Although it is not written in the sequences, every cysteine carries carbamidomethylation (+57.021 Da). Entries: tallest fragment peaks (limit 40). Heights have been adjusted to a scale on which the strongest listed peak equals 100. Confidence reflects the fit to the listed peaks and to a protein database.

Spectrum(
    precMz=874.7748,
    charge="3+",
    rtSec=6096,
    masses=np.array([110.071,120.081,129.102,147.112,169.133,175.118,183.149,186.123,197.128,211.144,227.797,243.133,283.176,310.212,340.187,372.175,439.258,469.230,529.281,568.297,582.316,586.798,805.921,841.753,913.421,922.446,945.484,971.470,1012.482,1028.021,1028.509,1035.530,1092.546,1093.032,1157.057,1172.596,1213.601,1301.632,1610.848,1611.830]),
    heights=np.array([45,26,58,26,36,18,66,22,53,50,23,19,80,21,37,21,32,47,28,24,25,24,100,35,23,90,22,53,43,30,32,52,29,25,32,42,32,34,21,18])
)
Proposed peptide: VPLEELSEDPIVEHLGSSTEEGKK 0.90
Modified residues: none | Elemental formula: C113H184N28O43 | Monoisotopic mass: 2621.3072 Da | Backbone bonds with an ion: 12 of 23 | Protein match: tRNA (guanine-N(7)-)-methyltransferase (Mettl1, Q9Z120) | Residues: 214-237 | Protein's organism: Mus musculus | Measured neutral mass: 2621.303 Da
Fragment ions: y1 at 147.112, y9 at 922.446, y10 at 1035.530, y11 at 1172.596, y11++ at 586.798, y12 at 1301.632, y15 at 1610.848, y15++ at 805.921, y18++ at 971.470, y19++ at 1028.021, y21++ at 1157.057, y22++ at 1213.601, y23+++ at 841.753, b2 at 197.128, b3 at 310.212, b4 at 439.258, b5 at 568.297, b9 at 1012.482, y1-H2O at 129.102, a2 at 169.133, int PL-CO at 183.149, int GK at 186.123, int PL at 211.144, int LE at 243.133, int PLE at 340.187, int LEE at 372.175, int PLEE at 469.230, int PLEEL at 582.316, imm H at 110.071

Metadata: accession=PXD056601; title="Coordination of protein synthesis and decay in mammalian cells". Material from Mus musculus was analysed. The sample was digested using trypsin. The fragmentation method was HCD, and the measurements were made on Orbitrap Exploris 480.